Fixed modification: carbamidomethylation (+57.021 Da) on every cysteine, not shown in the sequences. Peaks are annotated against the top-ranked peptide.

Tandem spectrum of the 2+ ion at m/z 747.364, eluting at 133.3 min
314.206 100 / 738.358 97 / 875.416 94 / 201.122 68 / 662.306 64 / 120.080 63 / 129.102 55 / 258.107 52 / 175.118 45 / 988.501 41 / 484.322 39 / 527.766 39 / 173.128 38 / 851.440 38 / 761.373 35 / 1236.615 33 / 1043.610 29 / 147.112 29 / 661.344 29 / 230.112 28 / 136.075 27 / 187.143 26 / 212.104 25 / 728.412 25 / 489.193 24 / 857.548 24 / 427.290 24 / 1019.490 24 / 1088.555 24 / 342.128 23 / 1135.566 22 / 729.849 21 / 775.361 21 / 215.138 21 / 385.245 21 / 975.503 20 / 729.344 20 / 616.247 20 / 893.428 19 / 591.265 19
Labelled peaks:
* 147.112 = y1
* 591.265 = y6
* 662.306 = y7
* 761.373 = y8
* 875.416 = y9
* 988.501 = y10
* 1135.566 = y11
* 1236.615 = y12
* 258.107 = b2
* 129.102 = y1-H2O
* 201.122 = y2-NH3
* 342.128 = b3-NH3
* 489.193 = b4-NH3
* 230.112 = a2
* 738.358 = prec-H2O²⁺
* 120.080 = Imm-F
Proposed peptides:
#1 QETFLNVADNSGAK (prob. 99%)
PTMs: none | Monoisotopic mass: 1492.7158 Da | Cleavages seen: 8 of 13 | Specificity: one end was not made by the enzyme

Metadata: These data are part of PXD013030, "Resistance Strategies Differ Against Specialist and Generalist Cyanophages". Conditions of this sample: organism: Synechococcus; treatment: cyanophage infection. Enzymatic digestion was performed using trypsin. The instrument was Q Exactive, and the fragmentation method was HCD.